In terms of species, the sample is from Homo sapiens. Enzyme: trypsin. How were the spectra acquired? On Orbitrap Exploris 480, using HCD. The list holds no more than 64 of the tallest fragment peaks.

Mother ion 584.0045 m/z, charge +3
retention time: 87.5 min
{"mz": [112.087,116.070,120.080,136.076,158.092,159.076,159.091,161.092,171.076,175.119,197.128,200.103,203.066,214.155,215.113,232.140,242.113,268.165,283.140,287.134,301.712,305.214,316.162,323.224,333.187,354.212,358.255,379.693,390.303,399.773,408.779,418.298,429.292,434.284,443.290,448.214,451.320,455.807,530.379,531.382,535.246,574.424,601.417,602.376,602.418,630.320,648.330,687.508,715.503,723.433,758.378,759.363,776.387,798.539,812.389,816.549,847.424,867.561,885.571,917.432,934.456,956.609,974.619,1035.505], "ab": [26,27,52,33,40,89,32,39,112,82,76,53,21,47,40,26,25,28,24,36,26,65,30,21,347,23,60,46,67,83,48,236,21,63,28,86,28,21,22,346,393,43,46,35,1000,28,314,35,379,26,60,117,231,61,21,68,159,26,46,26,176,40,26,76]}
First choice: (+304.21)-ILALTSAQISDTGR
Chance of being right: 0.99
Mods: a TMTpro tag on the N-terminus
Chemical formula: C69[13C]7H133N19[15N]2O25
Precursor mass error: -2.3 ppm
Matched intensity: 82%
Bond coverage: 13 of 13
From protein: Hemicentin-1 (HMCN1, Q96RW7)
Position in protein: 2067-2080
Protein's organism: Homo sapiens
Order not fixed by the main ion series: none
Fragment ions: Imm-R-NH3 at 112.087, y(1)-NH3 at 158.092, int(SA) at 159.076, y(1) at 175.119, int(AQ) at 200.103, int(SD) at 203.066, y(2)-NH3 at 215.113, y(2) at 232.140, int(SAQ) at 287.134, cleaved tag at 305.214, y(3)-NH3 at 316.162, y(3) at 333.187, y(7)-H2O++ at 379.693, a(1) at 390.303, b(1) at 418.298, y(4) at 448.214, b(2) at 531.382, y(5) at 535.246, a(3) at 574.424, b(3) at 602.418, y(6)-H2O at 630.320, y(6) at 648.330, a(4) at 687.508, b(4) at 715.503, y(7)-H2O at 758.378, y(7)-NH3 at 759.363, y(7) at 776.387, b(5)-H2O at 798.539, b(5) at 816.549, y(8) at 847.424, b(6)-H2O at 885.571, y(9)-NH3 at 917.432, y(9) at 934.456, b(7)-H2O at 956.609, b(7) at 974.619, y(10) at 1035.505